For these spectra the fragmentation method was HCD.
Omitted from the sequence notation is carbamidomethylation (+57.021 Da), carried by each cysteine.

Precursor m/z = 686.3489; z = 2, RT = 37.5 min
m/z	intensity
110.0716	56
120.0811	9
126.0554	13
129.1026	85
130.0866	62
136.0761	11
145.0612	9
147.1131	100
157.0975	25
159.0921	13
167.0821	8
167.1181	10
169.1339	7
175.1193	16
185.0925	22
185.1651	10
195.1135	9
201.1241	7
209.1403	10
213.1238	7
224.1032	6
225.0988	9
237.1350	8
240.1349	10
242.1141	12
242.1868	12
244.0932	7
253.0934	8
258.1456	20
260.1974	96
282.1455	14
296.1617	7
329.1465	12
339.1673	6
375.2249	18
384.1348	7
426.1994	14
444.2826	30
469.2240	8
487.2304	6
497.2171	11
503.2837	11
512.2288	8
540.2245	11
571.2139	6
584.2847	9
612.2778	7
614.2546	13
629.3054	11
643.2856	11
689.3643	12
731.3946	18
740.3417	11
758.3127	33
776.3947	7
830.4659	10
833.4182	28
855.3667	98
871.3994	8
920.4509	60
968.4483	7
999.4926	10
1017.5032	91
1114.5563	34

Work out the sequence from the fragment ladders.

Precursor: m/z 686.3489; charge: 2+; neutral mass: 1370.683 Da.

y-ion series, C-terminus onward, starting at 19.018 (water plus a proton):
y1 147.1131: +128.0953 = K
y2 260.1974: +113.0843 = L/I
y3 375.2249: +115.0275 = D
y4 503.2837: +128.0588 = Q
y5 689.3643: +186.0806 = W
y6 776.3947: +87.0304 = S
y7 833.4182: +57.0235 = G
y8 920.4509: +87.0327 = S
y9 1017.5032: +97.0523 = P
y10 1114.5563: +97.0531 = P
Going from the last y ion to the whole peptide (MH+): 257.13 = a gap that may be A + W, or E + K, or R + T (this step gives no order)

b ions: N-terminus first, starting mass one proton (1.007):
b2 145.0612: +144.0539 = a gap that may be G + S (this step gives no order)
b3 258.1456: +113.0844 = L/I

Putting the steps together: [144.0539]LPPSGSWQDLK. This is not a full sequence. L = Leu or Ile.

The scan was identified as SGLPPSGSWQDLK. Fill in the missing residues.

SG accounts for the 144.0539 gap (calc. 144.053).
Its calculated mass is 1370.683 Da, and the precursor gives 1370.683.

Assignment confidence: 0.99
Annotation:
y1 147.1131
y2 260.1974
y3 375.2249
y4 503.2837
y5 689.3643
y6 776.3947
y7 833.4182
y8 920.4509
y9 1017.5032
y10 1114.5563
b2 145.0612
b3 258.1456
y1-H2O 129.1026
y1-NH3 130.0866
y2-H2O 242.1868
y9-H2O 999.4926
b3-H2O 240.1349
int. PS-CO 157.0975
int. PS-H2O 167.0821
int. PP-CO 167.1181
int. PS 185.0925
int. PP 195.1135
int. PSG-H2O 224.1032
int. PSG 242.1141
int. QD 244.0932
int. PPS 282.1455
int. PSGS 329.1465
int. PPSG 339.1673
int. PPSGS 426.1994
int. PPSGSW 612.2778
int. PSGSWQ 643.2856
imm W 159.0921